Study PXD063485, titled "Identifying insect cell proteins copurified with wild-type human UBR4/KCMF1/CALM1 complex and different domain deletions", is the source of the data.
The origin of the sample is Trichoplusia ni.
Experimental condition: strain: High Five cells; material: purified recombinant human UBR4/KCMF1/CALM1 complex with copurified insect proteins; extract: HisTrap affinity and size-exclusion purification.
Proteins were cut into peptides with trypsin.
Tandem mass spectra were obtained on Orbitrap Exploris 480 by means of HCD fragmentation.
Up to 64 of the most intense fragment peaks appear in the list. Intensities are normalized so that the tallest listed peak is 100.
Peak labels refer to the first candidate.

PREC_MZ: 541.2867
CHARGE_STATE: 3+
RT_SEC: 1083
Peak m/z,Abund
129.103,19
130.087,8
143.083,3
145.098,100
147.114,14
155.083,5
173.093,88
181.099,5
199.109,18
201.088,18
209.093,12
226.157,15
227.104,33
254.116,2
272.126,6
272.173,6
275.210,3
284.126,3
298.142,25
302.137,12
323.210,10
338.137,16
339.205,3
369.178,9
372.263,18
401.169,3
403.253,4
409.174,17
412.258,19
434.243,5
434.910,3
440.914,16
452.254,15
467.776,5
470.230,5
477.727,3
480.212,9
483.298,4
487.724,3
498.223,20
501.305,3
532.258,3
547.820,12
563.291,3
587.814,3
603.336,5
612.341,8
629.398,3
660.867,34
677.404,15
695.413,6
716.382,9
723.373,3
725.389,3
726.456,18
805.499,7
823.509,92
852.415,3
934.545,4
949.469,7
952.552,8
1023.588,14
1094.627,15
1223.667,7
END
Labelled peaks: 147.114 is y(1), 275.210 is y(2), 372.263 is y(3), 501.305 is y(4), 629.398 is y(5), 726.456 is y(6), 823.509 is y(7), 412.258 is y(7)++, 952.552 is y(8), 1023.588 is y(9), 1094.627 is y(10), 547.820 is y(10)++, 1223.667 is y(11), 612.341 is y(11)++, 660.867 is y(12)++, 440.914 is y(12)+++, 725.389 is y(13)++, 173.093 is b(2), 302.137 is b(3), 129.103 is y(1)-H2O, 130.087 is y(1)-NH3, 483.298 is y(4)-H2O, 805.499 is y(7)-H2O, 403.253 is y(7)-H2O++, 934.545 is y(8)-H2O, 467.776 is y(8)-H2O++, 603.336 is y(11)-H2O++, 716.382 is y(13)-H2O++, 155.083 is b(2)-H2O, 284.126 is b(3)-H2O, 145.098 is a(2), 143.083 is int. AA, 199.109 is int. EP-CO, 201.088 is int. AE, 209.093 is int. EP-H2O, 226.157 is int. PK, 227.104 is int. EP, 254.116 is int. EAA-H2O, 272.126 is int. EAA, 298.142 is int. AEP, 323.210 is int. PPK, 369.178 is int. PEAA, 401.169 is int. EAAE, 452.254 is int. EPPK, 498.223 is int. PEAAE, 677.404 is int. PPKEPK
Interpretation: TAEPEAAEPPKEPKK [99%]
Elemental formula: C71H116N18O25 | Mass error: +1.5 ppm | Bonds covered: 13 of 14 | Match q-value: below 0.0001 | Protein: Lon protease homolog, mitochondrial (LOC113493795, A0A7E5VH18) | Taxon: Trichoplusia ni